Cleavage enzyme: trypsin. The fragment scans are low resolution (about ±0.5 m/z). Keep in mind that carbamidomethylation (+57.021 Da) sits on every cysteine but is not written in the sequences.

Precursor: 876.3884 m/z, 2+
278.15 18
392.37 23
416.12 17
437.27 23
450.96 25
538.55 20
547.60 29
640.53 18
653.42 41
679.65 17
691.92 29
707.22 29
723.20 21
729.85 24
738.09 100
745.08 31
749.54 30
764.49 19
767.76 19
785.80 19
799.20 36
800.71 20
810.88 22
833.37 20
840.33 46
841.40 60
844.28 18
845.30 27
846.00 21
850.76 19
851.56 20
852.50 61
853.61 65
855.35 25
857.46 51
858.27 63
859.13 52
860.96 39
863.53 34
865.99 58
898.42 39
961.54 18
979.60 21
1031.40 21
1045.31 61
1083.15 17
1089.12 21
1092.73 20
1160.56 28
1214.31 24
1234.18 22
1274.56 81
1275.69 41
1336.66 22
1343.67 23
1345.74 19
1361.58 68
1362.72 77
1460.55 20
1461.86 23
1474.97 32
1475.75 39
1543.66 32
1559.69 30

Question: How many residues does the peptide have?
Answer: Residues: 15.

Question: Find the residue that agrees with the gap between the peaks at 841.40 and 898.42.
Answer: Here the gap is 57.02, a match for glycine (G) with its residue mass of 57.02.

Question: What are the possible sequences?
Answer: NYLSNDFGGMDTYVR - 0.99

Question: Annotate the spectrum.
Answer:
* 278.15 = b2
* 437.27 = y3
* 653.42 = y5
* 707.22 = b6
* 738.09 = y13^2
* 841.40 = y7
* 898.42 = y8
* 1045.31 = y9
* 1160.56 = y10
* 1274.56 = y11
* 1275.69 = y11 13C
* 1343.67 = y12-H2O
* 1361.58 = y12
* 1460.55 = b13-H2O
* 1559.69 = b14-H2O

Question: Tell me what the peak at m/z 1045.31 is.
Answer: The signal at m/z 1045.31 corresponds to y9, namely the last 9 residues (FGGMDTYVR), charge 1+.

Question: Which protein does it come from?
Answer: mannan endo-1,4-beta-mannosidase (M408DRAFT_325950, A0A0C3B8J9), residues 181 to 195.

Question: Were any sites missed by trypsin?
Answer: No.

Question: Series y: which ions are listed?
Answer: y3, y5, y7, y8, y9, y10, y11, y12 and y13.